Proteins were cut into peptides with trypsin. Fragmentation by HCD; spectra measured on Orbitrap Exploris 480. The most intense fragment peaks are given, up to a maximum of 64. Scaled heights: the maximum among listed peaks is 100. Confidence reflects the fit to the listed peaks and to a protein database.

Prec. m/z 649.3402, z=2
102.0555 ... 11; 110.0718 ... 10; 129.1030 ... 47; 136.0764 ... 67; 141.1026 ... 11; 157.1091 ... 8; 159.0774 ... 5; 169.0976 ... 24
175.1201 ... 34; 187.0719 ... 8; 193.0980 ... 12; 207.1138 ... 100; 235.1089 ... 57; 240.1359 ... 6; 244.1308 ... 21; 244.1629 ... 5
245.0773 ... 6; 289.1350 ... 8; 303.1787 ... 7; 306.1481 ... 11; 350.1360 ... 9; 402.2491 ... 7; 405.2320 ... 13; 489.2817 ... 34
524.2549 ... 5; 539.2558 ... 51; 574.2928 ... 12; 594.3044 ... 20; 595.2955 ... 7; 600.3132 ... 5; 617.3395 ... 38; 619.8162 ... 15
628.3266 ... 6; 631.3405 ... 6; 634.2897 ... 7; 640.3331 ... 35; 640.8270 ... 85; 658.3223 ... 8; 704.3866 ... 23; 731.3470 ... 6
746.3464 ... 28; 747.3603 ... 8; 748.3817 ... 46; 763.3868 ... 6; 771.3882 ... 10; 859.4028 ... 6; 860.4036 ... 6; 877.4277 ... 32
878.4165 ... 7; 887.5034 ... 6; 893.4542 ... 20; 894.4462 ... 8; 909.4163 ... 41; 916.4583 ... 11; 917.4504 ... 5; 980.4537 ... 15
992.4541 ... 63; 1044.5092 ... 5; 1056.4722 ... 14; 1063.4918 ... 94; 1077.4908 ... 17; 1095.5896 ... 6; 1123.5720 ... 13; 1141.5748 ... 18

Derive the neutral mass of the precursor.
M = (m/z − 1.00728) × 2 = 1296.666 Da.

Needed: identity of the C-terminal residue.
It is arginine (R).

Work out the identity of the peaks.
175.1201,y1 +R
405.2320,y3 +VM
704.3866,y6 +VAE
916.4583,y8 +PD
1044.5092,y9 +Q
1141.5748,y10 +P
594.3044,b5
893.4542,b8 +VAE
1123.5720,b10 +VM
157.1091,y1-H2O
289.1350,y2-NH3
640.3331,precursor-H2O++
640.8270,precursor-NH3++
102.0555,imm. E

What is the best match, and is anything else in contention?
RPQPDVAEVMR
ID confidence: almost certain

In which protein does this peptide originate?
Anti-sigma factor antagonist (GFC01_14685, A0A6N7IVA7, Desulfofundulus thermobenzoicus), residues 77 to 87; it is shared, with other genes numbering 1.

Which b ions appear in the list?
b5, b8 and b10.